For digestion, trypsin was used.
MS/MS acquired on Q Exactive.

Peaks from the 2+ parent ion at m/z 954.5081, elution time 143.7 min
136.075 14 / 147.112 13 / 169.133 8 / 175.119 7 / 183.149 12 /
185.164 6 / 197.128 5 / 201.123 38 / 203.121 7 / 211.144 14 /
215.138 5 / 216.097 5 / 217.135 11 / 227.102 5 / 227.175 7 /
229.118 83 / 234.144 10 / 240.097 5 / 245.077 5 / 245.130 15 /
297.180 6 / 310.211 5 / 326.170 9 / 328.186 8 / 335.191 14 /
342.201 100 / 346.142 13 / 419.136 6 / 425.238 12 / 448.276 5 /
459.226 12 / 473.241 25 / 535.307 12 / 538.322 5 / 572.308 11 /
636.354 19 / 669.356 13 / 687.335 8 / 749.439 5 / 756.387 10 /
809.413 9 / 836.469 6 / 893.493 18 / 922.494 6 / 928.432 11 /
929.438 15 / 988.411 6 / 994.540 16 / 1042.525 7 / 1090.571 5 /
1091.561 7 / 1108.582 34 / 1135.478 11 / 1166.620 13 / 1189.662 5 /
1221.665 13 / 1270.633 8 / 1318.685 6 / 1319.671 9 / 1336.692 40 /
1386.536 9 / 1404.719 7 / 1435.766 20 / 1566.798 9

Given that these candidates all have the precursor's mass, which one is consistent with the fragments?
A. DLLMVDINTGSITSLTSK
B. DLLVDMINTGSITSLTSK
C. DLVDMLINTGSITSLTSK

Which one? A, DLLMVDINTGSITSLTSK.

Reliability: very strong, 99%
Marked peaks:
147.11	y1
197.13	internal-IT-H2O
201.12	a2
215.14	internal-IT
216.10	internal-NT
217.14	internal-LM-CO
227.18	internal-LL
229.12	b2
234.14	y2
245.13	internal-LM
328.19	internal-VDI
335.19	y3
342.20	b3
346.14	internal-MVD
448.28	y4
459.23	internal-LMVD
473.24	b4
535.31	y5
572.31	b5
636.35	y6
687.34	b6
749.44	y7
836.47	y8
893.49	y9
994.54	y10
1090.57	y11-H2O
1091.56	y11-NH3
1108.58	y11
1221.67	y12
1318.69	y13-H2O
1319.67	y13-NH3
1336.69	y13
1435.77	y14
1566.80	y15